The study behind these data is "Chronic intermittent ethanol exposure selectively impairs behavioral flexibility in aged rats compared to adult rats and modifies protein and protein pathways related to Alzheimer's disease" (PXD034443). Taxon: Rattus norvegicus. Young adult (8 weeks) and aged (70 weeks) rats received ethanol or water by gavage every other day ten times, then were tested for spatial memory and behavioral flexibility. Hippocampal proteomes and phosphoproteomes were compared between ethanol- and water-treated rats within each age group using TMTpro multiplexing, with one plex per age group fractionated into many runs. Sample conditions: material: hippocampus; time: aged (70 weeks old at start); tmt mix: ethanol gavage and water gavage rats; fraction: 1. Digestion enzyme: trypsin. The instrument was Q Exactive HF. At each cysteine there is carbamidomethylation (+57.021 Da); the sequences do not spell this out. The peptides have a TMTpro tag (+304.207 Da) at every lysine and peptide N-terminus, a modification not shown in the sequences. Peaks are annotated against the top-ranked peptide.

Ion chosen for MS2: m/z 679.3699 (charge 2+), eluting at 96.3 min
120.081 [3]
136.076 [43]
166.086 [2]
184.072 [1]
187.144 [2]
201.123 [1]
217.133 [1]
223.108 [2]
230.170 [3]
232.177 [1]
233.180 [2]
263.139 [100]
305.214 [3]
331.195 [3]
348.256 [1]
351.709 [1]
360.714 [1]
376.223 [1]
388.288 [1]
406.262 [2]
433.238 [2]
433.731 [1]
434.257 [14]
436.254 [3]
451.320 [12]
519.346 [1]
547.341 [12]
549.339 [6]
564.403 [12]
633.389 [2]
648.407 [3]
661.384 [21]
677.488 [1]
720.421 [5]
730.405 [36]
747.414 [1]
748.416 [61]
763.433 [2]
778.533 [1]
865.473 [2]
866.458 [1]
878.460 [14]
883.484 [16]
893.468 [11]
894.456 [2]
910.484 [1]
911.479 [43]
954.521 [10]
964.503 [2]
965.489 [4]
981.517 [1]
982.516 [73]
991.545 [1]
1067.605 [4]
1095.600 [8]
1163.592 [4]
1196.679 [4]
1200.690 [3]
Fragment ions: {"y(2)": 263.139, "b(6)": 982.516, "b(4)": 748.416, "immonium Y": 136.076, "b(5)": 911.479, "b(4)-H2O": 730.405, "b(3)": 661.384, "a(5)": 883.484, "b(1)": 434.257, "b(2)": 547.341, "b(5)-H2O": 893.468, "a(6)": 954.521, "b(7)": 1095.600, "a(4)": 720.421, "a(7)": 1067.605, "b(6)-NH3": 965.489, "intact tag": 305.214, "immonium F": 120.081, "b(5)-NH3": 894.456, "a(1)": 406.262, "y(1)": 166.086, "a(3)": 633.389, "b(6)-H2O": 964.503, "y(3)": 376.223, "a(2)": 519.346}
Candidate sequences:
  ELNSYAIPF - 0.99
Modifications: only the fixed ones
Bonds covered: 8 of 8
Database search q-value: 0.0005
Protein: Saccharopine dehydrogenase-like oxidoreductase (Sccpdh, Q6AY30)
Position in protein: 240-248
Species: Rattus norvegicus
Observed mass: 1356.725 Da
Termini: one end was not made by the enzyme
Residues whose order the peaks leave open: none